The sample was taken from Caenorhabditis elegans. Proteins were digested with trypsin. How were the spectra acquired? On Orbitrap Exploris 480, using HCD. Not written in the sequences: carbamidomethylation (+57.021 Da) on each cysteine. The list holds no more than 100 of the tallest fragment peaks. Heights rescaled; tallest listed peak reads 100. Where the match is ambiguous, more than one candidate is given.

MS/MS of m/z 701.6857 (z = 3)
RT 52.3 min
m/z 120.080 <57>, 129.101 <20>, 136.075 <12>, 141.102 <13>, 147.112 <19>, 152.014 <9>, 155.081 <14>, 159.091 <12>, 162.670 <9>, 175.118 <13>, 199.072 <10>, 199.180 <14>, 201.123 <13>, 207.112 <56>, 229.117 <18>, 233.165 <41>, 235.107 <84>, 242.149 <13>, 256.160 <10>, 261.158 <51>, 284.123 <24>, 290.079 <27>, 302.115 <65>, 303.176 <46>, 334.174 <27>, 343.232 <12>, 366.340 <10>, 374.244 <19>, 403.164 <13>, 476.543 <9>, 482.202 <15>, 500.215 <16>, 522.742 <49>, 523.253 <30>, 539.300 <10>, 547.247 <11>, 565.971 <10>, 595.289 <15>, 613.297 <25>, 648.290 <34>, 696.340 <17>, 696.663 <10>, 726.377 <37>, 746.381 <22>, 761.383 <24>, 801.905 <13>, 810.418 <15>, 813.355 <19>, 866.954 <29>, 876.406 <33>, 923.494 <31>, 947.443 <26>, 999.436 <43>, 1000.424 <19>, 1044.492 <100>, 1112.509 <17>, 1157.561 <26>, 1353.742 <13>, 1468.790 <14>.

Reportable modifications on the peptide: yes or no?
Yes, report oxidation on M6.

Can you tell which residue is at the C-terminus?
Arginine, R.

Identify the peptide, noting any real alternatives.
SFVPGM(ox)PTILPADLTEDQR
Certainty: 0.99

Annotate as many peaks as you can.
[(175.12, "y1"), (303.18, "y2"), (547.25, "y4"), (648.29, "y5"), (761.38, "y6"), (876.41, "y7"), (947.44, "y8"), (1044.49, "y9"), (522.74, "y9(2+)"), (1157.56, "y10"), (235.11, "b2"), (334.17, "b3"), (726.38, "y13-NH3(2+)"), (207.11, "a2"), (155.08, "int(PG)"), (201.12, "int(DL-CO)"), (229.12, "int(DL)"), (284.12, "int(PAD)"), (302.12, "int(PGM(ox))"), (403.16, "int(GM(ox)PT)"), (500.22, "int(PGM(ox)PT)"), (613.30, "int(PGM(ox)PTI)"), (120.08, "F immonium")]

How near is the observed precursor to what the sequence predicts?
Theory gives m/z 701.6857; the error is then -0.1 ppm.

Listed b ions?
b2 and b3.